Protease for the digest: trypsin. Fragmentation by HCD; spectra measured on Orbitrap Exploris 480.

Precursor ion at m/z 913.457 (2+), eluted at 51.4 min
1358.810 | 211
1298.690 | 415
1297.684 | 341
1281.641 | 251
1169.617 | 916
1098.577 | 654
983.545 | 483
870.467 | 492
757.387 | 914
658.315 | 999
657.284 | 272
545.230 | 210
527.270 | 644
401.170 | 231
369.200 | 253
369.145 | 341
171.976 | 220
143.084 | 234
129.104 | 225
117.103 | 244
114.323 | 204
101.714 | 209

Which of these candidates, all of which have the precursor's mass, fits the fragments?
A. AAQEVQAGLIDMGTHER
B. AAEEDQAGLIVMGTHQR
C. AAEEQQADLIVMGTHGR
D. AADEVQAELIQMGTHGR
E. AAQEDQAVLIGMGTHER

Final answer: C, AAEEQQADLIVMGTHGR. Number of matched b and y ions: 1 for A, 2 for B, 12 for C, 4 for D and 1 for E.

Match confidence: 99%
Fragment ions:
369.200  y3
527.270  y5
658.315  y6
757.387  y7
870.467  y8
983.545  y9
1098.577  y10
1169.617  y11
1297.684  y12
143.084  b2
401.170  b4
657.284  b6
1281.641  b12-H2O
1298.690  y12 iso1